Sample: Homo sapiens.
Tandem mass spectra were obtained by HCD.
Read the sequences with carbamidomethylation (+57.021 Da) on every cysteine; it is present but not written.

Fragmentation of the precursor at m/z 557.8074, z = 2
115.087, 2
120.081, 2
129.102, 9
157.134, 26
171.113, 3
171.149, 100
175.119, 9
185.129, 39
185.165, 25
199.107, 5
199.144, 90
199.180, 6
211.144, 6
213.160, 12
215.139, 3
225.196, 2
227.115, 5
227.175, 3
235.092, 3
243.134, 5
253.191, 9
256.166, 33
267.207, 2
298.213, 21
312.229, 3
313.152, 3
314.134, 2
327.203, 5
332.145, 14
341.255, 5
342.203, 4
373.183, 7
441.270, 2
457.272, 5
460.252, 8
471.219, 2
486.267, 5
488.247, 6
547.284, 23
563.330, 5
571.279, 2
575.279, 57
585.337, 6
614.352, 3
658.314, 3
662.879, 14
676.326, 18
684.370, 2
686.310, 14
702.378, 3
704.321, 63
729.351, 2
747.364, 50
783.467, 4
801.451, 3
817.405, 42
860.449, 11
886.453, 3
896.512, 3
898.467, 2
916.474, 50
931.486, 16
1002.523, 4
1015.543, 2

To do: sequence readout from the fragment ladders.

Charge 2+ and m/z 557.8074 put the neutral mass of the precursor at 1113.600 Da.

y ladder as read from the C-terminus, with water plus a proton (19.018) as the base:
y2 235.092: +216.074 = possibly D + T, or E + S (order not shown)
y3 332.145: +97.053 = P
y4 488.247: +156.102 = R
y5 575.279: +87.032 = S
y6 704.321: +129.042 = E
y7 817.405: +113.084 = L/I
y8 916.474: +99.069 = V
y9 1015.543: +99.069 = V
Remaining mass between the last y ion and MH+: 99.06 = V

b series, read from the N-terminus, starting from a proton (1.007):
b2 199.144: +198.137 = a mass that would fit V + V
b3 298.213: +99.069 = V
b 783.467: +485.254 = a gap, left open
Taking water and the last b ion from MH+ leaves 313.13 = a gap, left open

Sequence with mass gaps: VVVLESRP<216.074>. Read L as L or I.

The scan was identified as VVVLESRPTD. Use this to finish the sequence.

The gap of 216.074 is TD, calculated 216.075.
Total: 1113.603 Da calculated, 1113.600 Da from the precursor.

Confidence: confident, 99%
Annotated peaks:
a2: 171.149
b2: 199.144
y6: 704.321
y5: 575.279
y8: 916.474
y7: 817.405
int VL-CO: 185.165
b3: 298.213
y6-H2O: 686.310
y3: 332.145
int VL: 213.160
int ESR: 373.183
y4: 488.247
int PT: 199.107
int LE: 243.134
int LESR: 486.267
int VLE: 342.203
b7: 783.467
int VVL: 312.229
int LE-CO: 215.139
y2: 235.092
int PT-CO: 171.113
y9: 1015.543
y8-H2O: 898.467
y3-H2O: 314.134
int VVLE: 441.270
y4-NH3: 471.219